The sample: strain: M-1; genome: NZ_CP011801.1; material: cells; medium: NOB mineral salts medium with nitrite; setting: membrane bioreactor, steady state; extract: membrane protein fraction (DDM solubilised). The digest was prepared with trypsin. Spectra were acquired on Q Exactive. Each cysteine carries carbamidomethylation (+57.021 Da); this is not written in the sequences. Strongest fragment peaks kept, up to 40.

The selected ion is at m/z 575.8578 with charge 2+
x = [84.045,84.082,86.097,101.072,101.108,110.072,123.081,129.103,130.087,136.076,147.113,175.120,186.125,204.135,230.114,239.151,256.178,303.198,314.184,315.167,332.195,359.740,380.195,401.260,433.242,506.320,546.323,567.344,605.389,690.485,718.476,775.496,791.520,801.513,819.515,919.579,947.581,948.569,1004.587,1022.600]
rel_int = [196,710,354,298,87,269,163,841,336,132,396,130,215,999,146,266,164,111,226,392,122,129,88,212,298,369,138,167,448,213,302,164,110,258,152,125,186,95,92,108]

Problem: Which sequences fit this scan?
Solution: VRLHVLTQGK, probability 99%

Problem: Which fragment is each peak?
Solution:
y1 +K	147.113
y2 +G	204.135
y3 +Q	332.195
y4 +T	433.242
y5 +L	546.323
b2 +VR	256.178
b4 +LH	506.320
b5 +V	605.389
b5^2+	303.198
b6 +L	718.476
b6^2+	359.740
b7 +T	819.515
b8 +Q	947.581
y1-H2O	129.103
y1-NH3	130.087
y2-H2O	186.125
y3-H2O	314.184
y3-NH3	315.167
b2-NH3	239.151
b7-H2O	801.513
b7-H2O^2+	401.260
parent-NH3^2+	567.344
TQ internal	230.114
imm. Q-NH3	84.045
imm. K-NH3	84.082
imm. L/I	86.097
imm. Q	101.072
imm. K	101.108
imm. H	110.072